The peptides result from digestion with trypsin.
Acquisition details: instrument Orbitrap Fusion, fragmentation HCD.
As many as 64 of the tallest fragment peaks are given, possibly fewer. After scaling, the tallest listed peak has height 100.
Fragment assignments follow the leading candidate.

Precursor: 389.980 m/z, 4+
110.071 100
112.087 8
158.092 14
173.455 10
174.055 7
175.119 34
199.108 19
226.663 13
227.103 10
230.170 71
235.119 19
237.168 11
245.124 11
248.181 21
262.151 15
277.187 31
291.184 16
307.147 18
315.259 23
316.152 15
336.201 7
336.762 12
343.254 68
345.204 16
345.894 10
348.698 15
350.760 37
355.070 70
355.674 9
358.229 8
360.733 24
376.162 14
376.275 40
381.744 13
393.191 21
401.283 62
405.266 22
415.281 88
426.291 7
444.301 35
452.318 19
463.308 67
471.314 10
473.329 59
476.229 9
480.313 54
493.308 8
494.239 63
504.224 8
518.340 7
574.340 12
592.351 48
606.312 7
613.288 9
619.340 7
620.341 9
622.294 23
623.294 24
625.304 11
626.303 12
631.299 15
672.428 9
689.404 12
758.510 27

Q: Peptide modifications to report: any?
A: Modified: yes (a TMT 6/10/11-plex tag on the N-terminus and a TMT 6/10/11-plex tag on K2).

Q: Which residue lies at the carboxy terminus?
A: Arginine, symbol R.

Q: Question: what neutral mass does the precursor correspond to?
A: Computed: 1555.891 Da. Method: (m/z − 1.00728) × 4.

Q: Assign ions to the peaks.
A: y1 +R (175.119), y2 +S (262.151), y3 +M (393.191), y4 +T (494.239), y5 +H (631.299), y5++ (316.152), b1 +[+229.1629]-L (343.254), b2++ +K[+229.1629] (350.760), b3++ +E (415.281), y1-NH3 (158.092), y2-NH3 (245.124), y3-NH3 (376.162), y4-H2O (476.229), y5-H2O (613.288), y5-H2O++ (307.147), y6-H2O++ (355.674), a1 (315.259), imm H (110.071), imm R-NH3 (112.087), cleaved tag (230.170)

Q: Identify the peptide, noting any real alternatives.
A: [+229.1629]-LK[+229.1629]EPHTMSR
Assignment confidence: 0.99

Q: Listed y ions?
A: y1, y2, y3, y4 and y5.

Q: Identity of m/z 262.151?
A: The ion observed at m/z 262.151 is y2. It represents the last 2 residues (SR), charge 1+.

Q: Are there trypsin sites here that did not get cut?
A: Uncut after K2; total 1.